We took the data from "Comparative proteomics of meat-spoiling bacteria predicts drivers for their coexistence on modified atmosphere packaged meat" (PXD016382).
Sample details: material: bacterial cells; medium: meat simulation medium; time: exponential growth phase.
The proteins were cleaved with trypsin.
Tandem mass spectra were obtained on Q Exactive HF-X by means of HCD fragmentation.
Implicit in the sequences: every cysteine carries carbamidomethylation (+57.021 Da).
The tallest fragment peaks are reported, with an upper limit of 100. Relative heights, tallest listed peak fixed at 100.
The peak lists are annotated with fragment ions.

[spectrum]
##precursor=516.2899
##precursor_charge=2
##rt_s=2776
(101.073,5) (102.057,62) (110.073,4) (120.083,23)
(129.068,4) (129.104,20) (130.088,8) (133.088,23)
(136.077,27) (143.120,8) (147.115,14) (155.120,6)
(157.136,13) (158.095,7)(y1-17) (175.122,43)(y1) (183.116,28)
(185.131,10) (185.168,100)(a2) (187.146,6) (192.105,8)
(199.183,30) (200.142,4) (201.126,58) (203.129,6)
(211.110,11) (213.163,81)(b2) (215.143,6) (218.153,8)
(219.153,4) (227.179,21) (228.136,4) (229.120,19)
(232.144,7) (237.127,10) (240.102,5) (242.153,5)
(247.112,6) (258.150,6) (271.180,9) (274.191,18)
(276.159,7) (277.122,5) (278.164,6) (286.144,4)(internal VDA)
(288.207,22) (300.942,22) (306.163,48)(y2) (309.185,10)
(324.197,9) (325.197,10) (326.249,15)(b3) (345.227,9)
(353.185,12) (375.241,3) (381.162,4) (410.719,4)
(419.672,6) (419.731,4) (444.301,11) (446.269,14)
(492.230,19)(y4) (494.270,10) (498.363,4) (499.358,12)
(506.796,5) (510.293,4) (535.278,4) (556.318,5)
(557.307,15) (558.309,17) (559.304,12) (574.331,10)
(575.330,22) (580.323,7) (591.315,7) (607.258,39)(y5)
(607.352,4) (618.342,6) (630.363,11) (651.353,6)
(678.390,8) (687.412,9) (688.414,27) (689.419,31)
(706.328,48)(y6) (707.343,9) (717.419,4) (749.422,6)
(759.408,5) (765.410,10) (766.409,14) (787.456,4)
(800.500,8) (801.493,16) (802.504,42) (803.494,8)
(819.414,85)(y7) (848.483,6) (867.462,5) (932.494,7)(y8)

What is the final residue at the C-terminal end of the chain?
That is arginine (R).

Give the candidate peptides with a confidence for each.
VLLVDADMR - 99%

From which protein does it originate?
Tyrosine-protein kinase CpsD (MX635_03890, A0AAW8RBC1, Carnobacterium divergens), residues 80 to 88; it is shared, with other genes numbering 2.

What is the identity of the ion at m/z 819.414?
m/z 819.414 is due to y7, that is, the last 7 residues (LVDADMR), charge 1+.

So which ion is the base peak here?
The identity of the m/z 185.168 peak is a2: the first 2 residues (VL), charge 1+, minus CO.